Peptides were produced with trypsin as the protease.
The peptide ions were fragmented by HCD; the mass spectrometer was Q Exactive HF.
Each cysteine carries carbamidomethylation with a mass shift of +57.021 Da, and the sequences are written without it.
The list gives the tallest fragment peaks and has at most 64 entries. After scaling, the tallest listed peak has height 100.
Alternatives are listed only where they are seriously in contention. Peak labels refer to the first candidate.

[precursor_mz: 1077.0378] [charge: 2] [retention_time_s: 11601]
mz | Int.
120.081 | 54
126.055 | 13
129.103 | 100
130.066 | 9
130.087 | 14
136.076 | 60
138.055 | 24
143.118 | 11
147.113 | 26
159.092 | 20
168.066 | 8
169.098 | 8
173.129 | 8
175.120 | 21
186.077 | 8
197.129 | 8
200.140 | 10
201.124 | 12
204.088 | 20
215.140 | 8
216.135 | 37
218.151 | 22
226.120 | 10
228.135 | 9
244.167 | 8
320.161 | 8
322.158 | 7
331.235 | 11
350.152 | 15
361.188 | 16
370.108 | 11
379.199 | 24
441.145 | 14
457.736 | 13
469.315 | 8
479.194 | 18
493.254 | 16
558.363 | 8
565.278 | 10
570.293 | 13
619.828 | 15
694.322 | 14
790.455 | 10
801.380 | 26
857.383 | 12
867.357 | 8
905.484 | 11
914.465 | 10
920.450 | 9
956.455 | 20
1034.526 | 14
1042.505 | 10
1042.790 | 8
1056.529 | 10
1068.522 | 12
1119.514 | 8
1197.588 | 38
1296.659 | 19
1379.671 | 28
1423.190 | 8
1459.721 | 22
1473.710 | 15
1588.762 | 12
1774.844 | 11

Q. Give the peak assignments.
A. 129.103 [y1-H2O], 130.087 [y1-NH3], 136.076 [immonium Y], 147.113 [y1], 159.092 [immonium W], 200.140 [y2-H2O], 201.124 [y2-NH3], 216.135 [b2], 218.151 [y2], 228.135 [internal NL], 322.158 [internal YW-CO], 331.235 [y3], 350.152 [internal YW], 361.188 [b3-H2O], 379.199 [b3], 479.194 [internal YWE], 558.363 [y5], 565.278 [b4], 694.322 [b5], 790.455 [y7], 857.383 [b6], 905.484 [y8], 956.455 [b7], 1034.526 [y9], 1119.514 [b8], 1197.588 [y10], 1296.659 [y11], 1459.721 [y12], 1588.762 [y13], 1774.844 [y14]

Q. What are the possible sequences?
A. SKYWEYVYEDTMNLIAK
Posterior probability: 0.99
Not ruled out: nothing close

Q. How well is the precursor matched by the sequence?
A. Since the calculated m/z is 1077.0166, the error works out to +19.7 ppm.

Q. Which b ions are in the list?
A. b2, b3, b4, b5, b6, b7 and b8.

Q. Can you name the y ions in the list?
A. y1, y2, y3, y5, y7, y8, y9, y10, y11, y12, y13 and y14.

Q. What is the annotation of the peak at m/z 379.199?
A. m/z 379.199 is assigned as b3, that is, the first 3 residues (SKY), charge 1+.